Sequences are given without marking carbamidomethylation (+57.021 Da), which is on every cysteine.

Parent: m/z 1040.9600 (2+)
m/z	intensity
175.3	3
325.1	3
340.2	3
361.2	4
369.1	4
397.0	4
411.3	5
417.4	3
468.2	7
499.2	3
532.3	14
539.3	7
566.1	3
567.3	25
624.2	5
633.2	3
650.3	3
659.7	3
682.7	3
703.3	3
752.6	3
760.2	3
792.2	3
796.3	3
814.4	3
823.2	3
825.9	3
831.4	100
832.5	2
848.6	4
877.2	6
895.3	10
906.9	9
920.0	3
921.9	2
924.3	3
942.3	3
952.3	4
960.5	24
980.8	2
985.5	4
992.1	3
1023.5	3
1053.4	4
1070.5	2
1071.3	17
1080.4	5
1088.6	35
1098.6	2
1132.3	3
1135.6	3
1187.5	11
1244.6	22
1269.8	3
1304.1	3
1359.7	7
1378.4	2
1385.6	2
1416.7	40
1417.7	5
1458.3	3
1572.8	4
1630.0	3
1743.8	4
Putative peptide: VAS[+79.9663]GGGGVGDGVQEPTTGNWR, probability 0.99
Mods: phosphorylation on S3 | Chemical formula: C83H130N27O34P | Share of listed intensity explained: 71% | Backbone bonds with an ion: 14 of 20 | Protein's organism: Homo sapiens | Precursor neutral mass: 2079.905 Da | Order not shown by the fragments: V1-S3, P15-T16, G18-N19
Marked peaks:
  175.3 y1
  361.2 y2
  532.3 y4
  633.2 y5
  831.4 y7
  960.5 y8
  1088.6 y9
  1187.5 y10
  1244.6 y11
  1359.7 y12
  1416.7 y13
  1572.8 y15
  1743.8 y18
  566.1 b7
  814.4 y7-NH3
  1070.5 y9-H2O
  906.9 y19-H3PO4 2+
  411.3 b6-H3PO4
  468.2 b7-H3PO4
  567.3 b8-H3PO4
  796.3 b11-H3PO4
  895.3 b12-H3PO4
  1023.5 b13-H3PO4
  832.5 y7 iso1
  1417.7 y13 iso1

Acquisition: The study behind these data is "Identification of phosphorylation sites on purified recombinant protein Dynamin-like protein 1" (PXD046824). The origin of the sample is Homo sapiens. Sample details: material: purified recombinant Drp1 protein; extract: in-gel trypsin digest. Instrument = Orbitrap Fusion. Fragments were measured at unit resolution, so match them within 0.5 m/z.